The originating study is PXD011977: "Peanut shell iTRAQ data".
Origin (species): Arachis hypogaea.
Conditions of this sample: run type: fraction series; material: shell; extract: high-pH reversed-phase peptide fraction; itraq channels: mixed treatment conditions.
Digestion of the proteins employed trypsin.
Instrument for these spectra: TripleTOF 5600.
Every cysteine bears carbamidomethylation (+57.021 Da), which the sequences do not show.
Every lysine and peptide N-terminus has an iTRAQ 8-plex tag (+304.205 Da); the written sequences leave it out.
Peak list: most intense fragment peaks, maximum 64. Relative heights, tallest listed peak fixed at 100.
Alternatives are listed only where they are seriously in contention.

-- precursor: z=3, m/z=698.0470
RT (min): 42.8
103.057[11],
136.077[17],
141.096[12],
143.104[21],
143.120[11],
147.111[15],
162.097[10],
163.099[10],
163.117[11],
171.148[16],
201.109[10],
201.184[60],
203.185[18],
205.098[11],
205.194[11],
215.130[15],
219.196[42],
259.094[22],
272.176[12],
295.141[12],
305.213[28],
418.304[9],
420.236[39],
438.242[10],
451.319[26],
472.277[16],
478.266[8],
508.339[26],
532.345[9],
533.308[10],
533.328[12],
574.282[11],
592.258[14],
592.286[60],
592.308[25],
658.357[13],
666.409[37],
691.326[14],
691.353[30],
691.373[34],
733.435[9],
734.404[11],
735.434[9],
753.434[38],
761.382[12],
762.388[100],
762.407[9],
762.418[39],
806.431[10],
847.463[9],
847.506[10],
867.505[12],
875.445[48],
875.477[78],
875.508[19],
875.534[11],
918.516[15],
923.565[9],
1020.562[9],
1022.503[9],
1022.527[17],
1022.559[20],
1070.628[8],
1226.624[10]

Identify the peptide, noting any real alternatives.
DGDVALFFGLSGTGK - 0.99

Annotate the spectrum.
y1 = 451.319, y2 = 508.339, y4 = 666.409, y5 = 753.434, y7 = 923.565, y8 = 1070.628, b1 = 420.236, b3 = 592.286, b4 = 691.353, b5 = 762.388, b6 = 875.477, b7 = 1022.559, b9 = 1226.624, y5-H2O = 735.434, b3-H2O = 574.282, tag ion = 305.213